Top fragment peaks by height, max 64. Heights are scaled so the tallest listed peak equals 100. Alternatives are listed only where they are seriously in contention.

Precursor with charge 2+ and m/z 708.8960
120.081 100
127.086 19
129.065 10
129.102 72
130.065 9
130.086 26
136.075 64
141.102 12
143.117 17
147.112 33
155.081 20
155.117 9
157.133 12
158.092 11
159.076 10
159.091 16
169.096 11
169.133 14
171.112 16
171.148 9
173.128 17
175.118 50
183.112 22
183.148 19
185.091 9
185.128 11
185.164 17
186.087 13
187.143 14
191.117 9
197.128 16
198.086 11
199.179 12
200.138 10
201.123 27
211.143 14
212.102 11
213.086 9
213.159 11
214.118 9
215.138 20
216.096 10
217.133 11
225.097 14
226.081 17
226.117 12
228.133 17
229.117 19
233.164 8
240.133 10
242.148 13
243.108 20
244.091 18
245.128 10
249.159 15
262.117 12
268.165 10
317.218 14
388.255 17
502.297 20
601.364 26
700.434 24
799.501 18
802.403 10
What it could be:
* IDQNFVVVNAGLK, probability 99%
Mass error: +0.1 ppm
Cleavages seen: 8 of 12
Assignments: 120.081 (F immonium), 129.102 (y1-18), 147.112 (y1), 201.123 (a2), 601.364 (y6), 130.086 (y1-17), 700.434 (y7), 243.108 (int(NAG)), 502.297 (y5), 229.117 (b2), 799.501 (y8), 388.255 (y4), 317.218 (y3), 242.148 (int(AGL))

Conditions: Sample details: organism: wastewater treatment plant microbial community; extract: total protein, tryptic peptides. Digestion: trypsin. Fragmentation by HCD; spectra measured on Q Exactive Plus.